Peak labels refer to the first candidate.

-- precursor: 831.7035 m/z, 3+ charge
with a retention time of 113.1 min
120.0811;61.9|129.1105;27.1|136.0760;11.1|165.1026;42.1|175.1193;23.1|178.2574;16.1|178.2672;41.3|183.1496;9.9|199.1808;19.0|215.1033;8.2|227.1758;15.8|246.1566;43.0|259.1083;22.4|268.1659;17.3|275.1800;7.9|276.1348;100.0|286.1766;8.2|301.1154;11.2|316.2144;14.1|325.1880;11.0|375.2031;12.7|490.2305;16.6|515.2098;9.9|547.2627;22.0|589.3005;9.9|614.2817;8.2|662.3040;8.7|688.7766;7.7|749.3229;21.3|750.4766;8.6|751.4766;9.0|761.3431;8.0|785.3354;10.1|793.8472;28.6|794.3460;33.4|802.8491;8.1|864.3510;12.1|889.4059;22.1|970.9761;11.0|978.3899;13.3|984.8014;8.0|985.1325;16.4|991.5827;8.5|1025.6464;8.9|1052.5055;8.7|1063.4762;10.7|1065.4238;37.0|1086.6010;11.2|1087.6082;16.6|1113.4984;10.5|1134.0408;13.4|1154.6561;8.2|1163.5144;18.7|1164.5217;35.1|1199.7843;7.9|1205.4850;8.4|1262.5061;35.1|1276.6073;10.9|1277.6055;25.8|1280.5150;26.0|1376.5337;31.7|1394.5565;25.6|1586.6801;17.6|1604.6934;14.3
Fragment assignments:
- 175.1193: y1
- 246.1566: y2
- 547.2627: y4
- 749.3229: y6
- 864.3510: y7
- 978.3899: y8
- 1065.4238: y9
- 1280.5150: y12
- 1394.5565: y13
- 1604.6934: y15
- 802.8491: y15²⁺
- 276.1348: b2
- 375.2031: b3
- 490.2305: b4
- 589.3005: b5
- 761.3431: b7
- 889.4059: b8
- 1205.4850: y11-H2O
- 1262.5061: y12-H2O
- 688.7766: y13-H2O²⁺
- 1586.6801: y15-H2O
- 793.8472: y15-H2O²⁺
- 1164.5217: y22-H2O²⁺
- 259.1083: b2-NH3
- 215.1033: internal-VD
- 301.1154: internal-GDQ
- 325.1880: internal-PLN
- 120.0811: imm. F
- 794.3460: y15-H2O²⁺ M+1
Possible identities:
1. FQVDVGDQPLNGSASNDSDWDAR | 99%
Molecular formula: C104H153N31O41; Theoretical neutral mass: 2492.0840 Da; Precursor mass error: +1.9 ppm; Explained intensity: 58%; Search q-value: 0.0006; Observed mass: 2492.089 Da

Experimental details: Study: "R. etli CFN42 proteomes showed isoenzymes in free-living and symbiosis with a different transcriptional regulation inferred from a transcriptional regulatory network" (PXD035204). The origin of the sample is Rhizobium etli CFN 42. Sample conditions: strain: CFN42; material: free-living cells; setting: free-living culture; time: 6 h growth; medium: minimal medium with ammonium chloride and succinate. The sample was digested using trypsin. The measurements used LTQ as the mass spectrometer and HCD for fragmentation.